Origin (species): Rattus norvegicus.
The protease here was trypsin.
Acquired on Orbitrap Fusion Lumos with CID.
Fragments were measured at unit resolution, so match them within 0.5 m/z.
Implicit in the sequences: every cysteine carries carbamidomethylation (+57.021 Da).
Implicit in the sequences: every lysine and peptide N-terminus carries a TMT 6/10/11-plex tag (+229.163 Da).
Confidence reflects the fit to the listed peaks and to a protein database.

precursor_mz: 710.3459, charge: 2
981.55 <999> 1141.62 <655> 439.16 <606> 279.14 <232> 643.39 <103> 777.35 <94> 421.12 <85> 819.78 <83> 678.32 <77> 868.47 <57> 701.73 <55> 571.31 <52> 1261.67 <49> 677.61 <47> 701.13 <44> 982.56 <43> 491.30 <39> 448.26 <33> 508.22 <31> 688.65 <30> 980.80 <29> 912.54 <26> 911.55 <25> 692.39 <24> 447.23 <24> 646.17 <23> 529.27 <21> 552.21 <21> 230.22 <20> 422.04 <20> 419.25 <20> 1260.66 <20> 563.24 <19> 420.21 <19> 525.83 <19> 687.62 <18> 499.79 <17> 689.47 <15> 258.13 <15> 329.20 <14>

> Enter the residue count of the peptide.
A total of 10 residues.

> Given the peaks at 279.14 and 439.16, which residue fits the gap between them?
gap=160.02; residue=cysteine (C) with carbamidomethylation; residue mass=160.03

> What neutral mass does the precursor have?
M = (m/z − 1.00728) × 2 = 1418.677 Da.

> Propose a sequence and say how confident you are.
  GQNNPQICPY (confidence 99%)

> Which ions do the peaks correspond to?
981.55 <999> [b7] 1141.62 <655> [b8] 439.16 <606> [y3] 279.14 <232> [y2] 643.39 <103> [b4] 777.35 <94> [y6] 421.12 <85> [y3-H2O] 819.78 <83> [n/a] 678.32 <77> [n/a] 868.47 <57> [b6] 701.73 <55> [n/a] 571.31 <52> [n/a] 1261.67 <49> [n/a] 677.61 <47> [n/a] 701.13 <44> [n/a] 982.56 <43> [b7 isotope] 491.30 <39> [n/a] 448.26 <33> [n/a] 508.22 <31> [n/a] 688.65 <30> [n/a] 980.80 <29> [n/a] 912.54 <26> [n/a] 911.55 <25> [n/a] 692.39 <24> [n/a] 447.23 <24> [n/a] 646.17 <23> [n/a] 529.27 <21> [b3] 552.21 <21> [y4] 230.22 <20> [n/a] 422.04 <20> [y3-H2O isotope] 419.25 <20> [n/a] 1260.66 <20> [n/a] 563.24 <19> [n/a] 420.21 <19> [n/a] 525.83 <19> [n/a] 687.62 <18> [n/a] 499.79 <17> [n/a] 689.47 <15> [n/a] 258.13 <15> [n/a] 329.20 <14> [n/a]

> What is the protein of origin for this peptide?
Homogentisate 1,2-dioxygenase (Hgd, A6IR88), residues 28 to 37; it is shared, with other genes numbering 1.

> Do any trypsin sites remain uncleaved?
Zero missed sites.